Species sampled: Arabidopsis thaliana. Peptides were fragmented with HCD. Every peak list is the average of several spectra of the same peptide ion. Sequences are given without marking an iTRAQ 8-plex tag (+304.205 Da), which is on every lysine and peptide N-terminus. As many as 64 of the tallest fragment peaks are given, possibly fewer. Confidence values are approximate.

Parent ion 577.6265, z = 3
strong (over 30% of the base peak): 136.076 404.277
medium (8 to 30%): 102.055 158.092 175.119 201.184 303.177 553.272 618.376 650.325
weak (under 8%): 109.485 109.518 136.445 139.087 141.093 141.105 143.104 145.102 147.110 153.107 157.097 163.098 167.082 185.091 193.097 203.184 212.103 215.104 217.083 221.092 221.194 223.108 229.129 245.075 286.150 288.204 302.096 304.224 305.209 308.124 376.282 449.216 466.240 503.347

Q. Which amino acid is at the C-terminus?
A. Arginine (R).

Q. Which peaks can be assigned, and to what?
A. 175.119 [y1], 303.177 [y3], 466.240 [y4], 553.272 [y5], 650.325 [y6], 404.277 [b1], 503.347 [b2], 618.376 [b3], 158.092 [y1-NH3], 229.129 [y2-NH3], 286.150 [y3-NH3], 449.216 [y4-NH3], 376.282 [a1], 157.097 [internal PS-CO], 167.082 [internal PS-H2O], 185.091 [internal PS], 193.097 [internal GY-CO], 212.103 [internal NP], 215.104 [internal VD], 217.083 [internal DE-CO], 221.092 [internal GY], 245.075 [internal DE], 302.096 [internal DEG], 308.124 [internal SYG], 102.055 [immonium E], 136.076 [immonium Y], 305.209 [whole tag]

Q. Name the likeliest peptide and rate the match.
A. VVDEGYNPSYGAR
Est. probability: 0.99

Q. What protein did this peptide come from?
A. Chaperone protein ClpC1, chloroplastic (CLPC1, Q9FI56), residues 854 to 866.